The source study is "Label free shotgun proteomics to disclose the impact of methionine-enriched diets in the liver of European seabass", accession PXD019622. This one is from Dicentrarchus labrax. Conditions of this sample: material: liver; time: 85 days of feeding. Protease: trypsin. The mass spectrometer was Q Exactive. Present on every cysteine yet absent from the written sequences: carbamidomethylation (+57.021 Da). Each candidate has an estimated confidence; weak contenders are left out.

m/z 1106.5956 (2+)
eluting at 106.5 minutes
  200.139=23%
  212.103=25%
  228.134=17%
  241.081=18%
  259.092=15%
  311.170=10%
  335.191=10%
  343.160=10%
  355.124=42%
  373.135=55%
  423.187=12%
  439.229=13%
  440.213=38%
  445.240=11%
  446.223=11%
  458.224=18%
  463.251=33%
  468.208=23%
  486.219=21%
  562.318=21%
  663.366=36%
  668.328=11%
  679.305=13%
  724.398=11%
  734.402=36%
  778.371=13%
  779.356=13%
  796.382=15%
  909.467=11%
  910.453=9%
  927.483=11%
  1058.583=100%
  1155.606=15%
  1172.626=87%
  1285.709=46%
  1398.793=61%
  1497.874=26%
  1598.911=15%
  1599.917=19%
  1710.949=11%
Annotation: 335.191 (y3+) | 463.251 (y4+) | 562.318 (y5+) | 663.366 (y6+) | 734.402 (y7+) | 1058.583 (y10+) | 1172.626 (y11+) | 1285.709 (y12+) | 1398.793 (y13+) | 1497.874 (y14+) | 1598.911 (y15+) | 259.092 (b2+) | 373.135 (b3+) | 486.219 (b4+) | 927.483 (b8+) | 445.240 (y4-H2O+) | 446.223 (y4-NH3+) | 1155.606 (y11-NH3+) | 241.081 (b2-H2O+) | 355.124 (b3-H2O+) | 468.208 (b4-H2O+) | 796.382 (b7-H2O+) | 909.467 (b8-H2O+) | 910.453 (b8-NH3+) | 458.224 (a4+) | 200.139 (internal-NI-CO) | 212.103 (internal-NP) | 228.134 (internal-NI) | 439.229 (internal-INPN) | 1599.917 (y15+ iso1)
Likeliest peptide: EENIQTVLINPNIATVQTSK, 0.99
Formula: C95H162N26O34 | Monoisotopic mass: 2211.1747 Da | Mass error: +0.9 ppm | Explained intensity: 86% | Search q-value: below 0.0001 | Source protein: Multifunctional protein CAD (cad, A0A8C4HKD8) | Position in protein: 432-451